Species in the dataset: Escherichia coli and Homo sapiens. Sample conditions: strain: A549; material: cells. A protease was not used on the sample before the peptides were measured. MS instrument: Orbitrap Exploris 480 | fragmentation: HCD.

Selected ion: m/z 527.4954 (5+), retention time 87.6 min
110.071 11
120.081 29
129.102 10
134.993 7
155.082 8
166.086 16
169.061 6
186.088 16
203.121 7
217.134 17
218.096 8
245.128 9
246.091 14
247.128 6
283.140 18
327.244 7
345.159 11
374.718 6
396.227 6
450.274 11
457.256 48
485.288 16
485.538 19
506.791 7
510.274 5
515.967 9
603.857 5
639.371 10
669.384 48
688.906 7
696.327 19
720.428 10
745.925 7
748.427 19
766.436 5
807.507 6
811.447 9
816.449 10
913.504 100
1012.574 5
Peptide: PGQLNADLRKLAVNMVPFPRLHF - 99%
Molecular formula: C121H193N35O29S; Calculated mass: 2632.4424 Da; Precursor error: -0.7 ppm; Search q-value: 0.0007; Observed mass: 2632.441 Da
Peak assignments:
110.071 11 immonium H
120.081 29 immonium F
129.102 10 unknown
134.993 7 unknown
155.082 8 b2
166.086 16 y1
169.061 6 unknown
186.088 16 int(GQ)
203.121 7 unknown
217.134 17 int(PF-CO)
218.096 8 int(NM-CO)
245.128 9 int(PF)
246.091 14 int(NM)
247.128 6 unknown
283.140 18 b3
327.244 7 unknown
345.159 11 int(VNM)
374.718 6 unknown
396.227 6 b4
450.274 11 unknown
457.256 48 y7(2+)
485.288 16 unknown
485.538 19 unknown
506.791 7 y8(2+)
510.274 5 unknown
515.967 9 unknown
603.857 5 b11(2+)
639.371 10 b12(2+)
669.384 48 y5
688.906 7 b13(2+)
696.327 19 b7
720.428 10 unknown
745.925 7 b14(2+)
748.427 19 int(PFPRLH)
766.436 5 unknown
807.507 6 unknown
811.447 9 b15(2+)
816.449 10 y6
913.504 100 y7
1012.574 5 y8